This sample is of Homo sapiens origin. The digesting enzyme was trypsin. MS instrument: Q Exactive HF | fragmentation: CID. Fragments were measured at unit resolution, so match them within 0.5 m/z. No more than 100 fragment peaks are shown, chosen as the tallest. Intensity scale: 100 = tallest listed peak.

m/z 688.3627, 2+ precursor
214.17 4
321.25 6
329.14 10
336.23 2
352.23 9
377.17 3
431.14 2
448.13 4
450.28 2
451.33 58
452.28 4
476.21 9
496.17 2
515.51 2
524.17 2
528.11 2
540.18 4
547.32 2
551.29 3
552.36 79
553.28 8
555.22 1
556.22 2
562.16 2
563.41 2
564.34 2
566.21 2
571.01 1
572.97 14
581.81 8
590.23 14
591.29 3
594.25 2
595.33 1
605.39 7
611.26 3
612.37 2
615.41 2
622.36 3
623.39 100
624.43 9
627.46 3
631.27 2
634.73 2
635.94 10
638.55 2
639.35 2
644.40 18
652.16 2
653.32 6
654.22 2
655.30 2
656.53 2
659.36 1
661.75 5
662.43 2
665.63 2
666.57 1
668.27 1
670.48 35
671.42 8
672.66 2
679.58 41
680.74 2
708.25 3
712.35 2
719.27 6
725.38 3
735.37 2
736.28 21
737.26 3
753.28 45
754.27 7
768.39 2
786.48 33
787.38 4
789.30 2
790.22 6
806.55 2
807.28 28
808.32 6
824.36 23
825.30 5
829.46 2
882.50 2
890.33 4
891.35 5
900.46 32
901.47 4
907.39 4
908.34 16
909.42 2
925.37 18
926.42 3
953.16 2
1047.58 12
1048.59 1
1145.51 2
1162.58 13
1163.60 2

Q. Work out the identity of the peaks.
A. 214.17: b2+, 329.14: b3+, 451.33: y1+, 452.28: y1+ M+1, 476.21: b4+, 552.36: y2+, 553.28: y2+ M+1, 572.97: y7-H2O++, 581.81: y7++, 590.23: b5+, 591.29: b5+ M+1, 605.39: y3-H2O+, 623.39: y3+, 624.43: y3+ M+1, 679.58: p-H2O++, 736.28: b6-NH3+, 737.26: b6-NH3+ M+1, 753.28: b6+, 754.27: b6+ M+1, 786.48: y4+, 787.38: y4+ M+1, 807.28: b7-NH3+, 808.32: b7-NH3+ M+1, 824.36: b7+, 825.30: b7+ M+1, 882.50: y5-H2O+, 900.46: y5+, 901.47: y5+ M+1, 907.39: b8-H2O+, 908.34: b8-NH3+, 909.42: b8-NH3+ M+1, 925.37: b8+, 926.42: b8+ M+1, 1047.58: y6+, 1048.59: y6+ M+1, 1162.58: y7+, 1163.60: y7+ M+1

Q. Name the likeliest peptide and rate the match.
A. NVDFNYATK[TMTpro], 99%

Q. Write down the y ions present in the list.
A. y1, y2, y3, y4, y5, y6 and y7.

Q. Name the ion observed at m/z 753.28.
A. The peak at m/z 753.28 belongs to b6+, i.e. the first 6 residues (NVDFNY), charge 1+.